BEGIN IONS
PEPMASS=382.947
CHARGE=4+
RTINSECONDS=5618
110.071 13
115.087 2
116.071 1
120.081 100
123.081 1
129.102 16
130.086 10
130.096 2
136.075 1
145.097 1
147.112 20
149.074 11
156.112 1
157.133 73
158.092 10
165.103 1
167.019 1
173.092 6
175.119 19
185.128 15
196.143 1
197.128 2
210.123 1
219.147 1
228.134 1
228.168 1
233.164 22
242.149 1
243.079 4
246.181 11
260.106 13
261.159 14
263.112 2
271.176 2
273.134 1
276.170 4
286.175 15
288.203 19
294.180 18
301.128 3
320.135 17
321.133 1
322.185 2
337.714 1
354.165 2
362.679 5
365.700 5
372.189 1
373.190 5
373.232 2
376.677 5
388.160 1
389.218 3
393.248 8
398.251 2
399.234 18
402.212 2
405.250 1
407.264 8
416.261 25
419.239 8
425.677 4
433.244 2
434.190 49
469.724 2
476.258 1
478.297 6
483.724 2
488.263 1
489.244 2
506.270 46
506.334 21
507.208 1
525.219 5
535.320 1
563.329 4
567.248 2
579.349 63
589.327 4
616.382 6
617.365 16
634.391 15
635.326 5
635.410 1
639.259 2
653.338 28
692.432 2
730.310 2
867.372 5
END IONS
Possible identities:
- HYSHNLDVFQLR - 99%
Mods: none
Molecular formula: C69H101N21O19
Intensity explained: 36%
Protein: Clathrin coat assembly protein AP180B (YAP1802, P53309)
Location: 79-90
Measured neutral mass: 1527.759 Da
Peaks accounted for: 110.071 immonium H, 120.081 immonium F, 136.075 immonium Y, 158.092 y1-NH3, 175.119 y1, 263.112 b4^2, 271.176 y2-NH3, 273.134 a2, 288.203 y2, 301.128 b2, 320.135 b5^2, 376.677 b6^2, 388.160 b3, 389.218 y6^2, 398.251 y3-H2O, 399.234 y3-NH3, 416.261 y3, 425.677 b7-NH3^2, 434.190 b7^2, 483.724 b8^2, 507.208 b4-H2O, 525.219 b4, 563.329 y4, 639.259 b5, 867.372 b7

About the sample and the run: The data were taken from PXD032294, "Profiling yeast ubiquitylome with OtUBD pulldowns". The sample analysed here came from Saccharomyces cerevisiae. Recorded for this sample: material: whole cell lysate, affinity pulldown eluate; medium: YPD; time: mid-exponential phase. Cleaved with trypsin. Spectra from Q Exactive.